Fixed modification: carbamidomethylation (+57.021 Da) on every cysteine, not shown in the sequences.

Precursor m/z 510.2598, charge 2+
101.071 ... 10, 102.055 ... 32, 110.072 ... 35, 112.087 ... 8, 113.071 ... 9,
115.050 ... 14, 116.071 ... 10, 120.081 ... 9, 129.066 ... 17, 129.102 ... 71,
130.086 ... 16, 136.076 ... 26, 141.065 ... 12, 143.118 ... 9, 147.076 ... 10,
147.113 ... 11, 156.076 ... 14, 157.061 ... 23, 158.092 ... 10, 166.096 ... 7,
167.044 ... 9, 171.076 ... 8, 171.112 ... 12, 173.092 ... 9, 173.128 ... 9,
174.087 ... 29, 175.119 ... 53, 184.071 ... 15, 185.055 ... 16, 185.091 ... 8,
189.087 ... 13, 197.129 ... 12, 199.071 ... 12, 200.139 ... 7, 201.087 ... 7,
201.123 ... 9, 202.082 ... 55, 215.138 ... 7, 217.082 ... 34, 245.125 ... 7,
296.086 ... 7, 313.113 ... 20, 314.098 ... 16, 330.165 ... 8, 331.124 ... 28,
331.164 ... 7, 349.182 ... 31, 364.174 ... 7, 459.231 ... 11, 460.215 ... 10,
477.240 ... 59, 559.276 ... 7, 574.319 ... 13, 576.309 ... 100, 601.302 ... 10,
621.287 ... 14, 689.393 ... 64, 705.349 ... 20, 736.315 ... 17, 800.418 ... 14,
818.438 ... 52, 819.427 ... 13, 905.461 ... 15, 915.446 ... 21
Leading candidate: NSELVQSSR
Match probability: 0.99
Lower-ranked matches: nothing close
PTMs: none
Formula: C40H70N14O17
Calculated mass: 1018.5043 Da
Precursor mass error: +0.7 ppm
Explained intensity: 58%
Cleavages seen: 7 of 8
Protein match: Keratin, type I cytoskeletal 16 (KRT16, P08779)
Residues: 322-330
Annotation:
101.071: imm(Q)
102.055: imm(E)
112.087: imm(R-NH3)
158.092: y1-NH3
174.087: a2
175.119: y1
184.071: b2-H2O
185.055: b2-NH3
189.087: internal SE-CO
199.071: internal SE-H2O
202.082: b2
217.082: internal SE
245.125: y2-NH3
313.113: b3-H2O
314.098: b3-NH3
330.165: internal SEL
331.124: b3
349.182: y3
459.231: y4-H2O
460.215: y4-NH3
477.240: y4
576.309: y5
689.393: y6
800.418: y7-H2O
818.438: y7
905.461: y8

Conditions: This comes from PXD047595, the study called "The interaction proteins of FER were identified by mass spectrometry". The specimen is from Arabidopsis thaliana. Recorded for this sample: genotype: FER-GFP transgenic; treatment: FER-GFP pull-down. Proteolysis was carried out with trypsin. For these measurements the instrument was Q Exactive Plus and fragmentation was done by HCD.